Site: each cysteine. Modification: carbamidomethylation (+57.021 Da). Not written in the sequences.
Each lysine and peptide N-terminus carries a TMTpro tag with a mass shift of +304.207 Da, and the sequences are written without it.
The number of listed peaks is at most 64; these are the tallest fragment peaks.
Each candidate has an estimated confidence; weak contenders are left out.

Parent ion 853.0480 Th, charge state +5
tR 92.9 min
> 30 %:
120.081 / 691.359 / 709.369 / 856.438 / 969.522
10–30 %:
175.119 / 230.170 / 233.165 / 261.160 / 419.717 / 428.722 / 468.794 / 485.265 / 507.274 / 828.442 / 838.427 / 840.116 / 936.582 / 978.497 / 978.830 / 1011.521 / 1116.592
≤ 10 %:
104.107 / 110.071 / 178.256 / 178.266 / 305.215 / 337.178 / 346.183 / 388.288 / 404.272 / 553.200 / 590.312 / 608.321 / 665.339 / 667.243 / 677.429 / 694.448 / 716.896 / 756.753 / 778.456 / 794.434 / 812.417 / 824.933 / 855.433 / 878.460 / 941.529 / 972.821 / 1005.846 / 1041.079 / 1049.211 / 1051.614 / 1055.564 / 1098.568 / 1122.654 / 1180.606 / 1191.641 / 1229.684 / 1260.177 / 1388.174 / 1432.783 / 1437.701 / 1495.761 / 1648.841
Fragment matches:
175.119	y1
694.448	y3
404.272	y4++
936.582	y5
468.794	y5++
1051.614	y6
1122.654	y7
1432.783	y9
716.896	y9++
1648.841	y11
824.933	y11++
1041.079	y12++
794.434	y14+++
840.116	y15+++
878.460	y16+++
978.497	y19+++
1011.521	y20+++
1049.211	y21+++
507.274	b2
608.321	b3
709.369	b4
856.438	b5
969.522	b6
1116.592	b7
1229.684	b8
677.429	y3-NH3
590.312	b3-H2O
691.359	b4-H2O
838.427	b5-H2O
828.442	a5
941.529	a6
233.165	FL-CO internal
261.160	FL internal
110.071	imm. H
120.081	imm. F
305.215	whole tag
978.830	y19+++ 13C
Proposed peptides:
  SDTTFLFLVGQDDHNWKSEFYADEISKR [0.99]
Calculated monoisotopic mass: 4260.1949 Da
Precursor mass error: +2.0 ppm
Measured neutral mass: 4260.204 Da
Residues the ladder does not order: S1-D2, G10-D12, N15-W16, S18-E19, F20-Y21, S26-K27

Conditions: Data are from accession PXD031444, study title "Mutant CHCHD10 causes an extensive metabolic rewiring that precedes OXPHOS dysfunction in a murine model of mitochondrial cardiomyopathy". The sample analysed here came from Mus musculus. Recorded for this sample: material: heart. The sample was digested using trypsin. These are HCD spectra acquired on Orbitrap Fusion Lumos.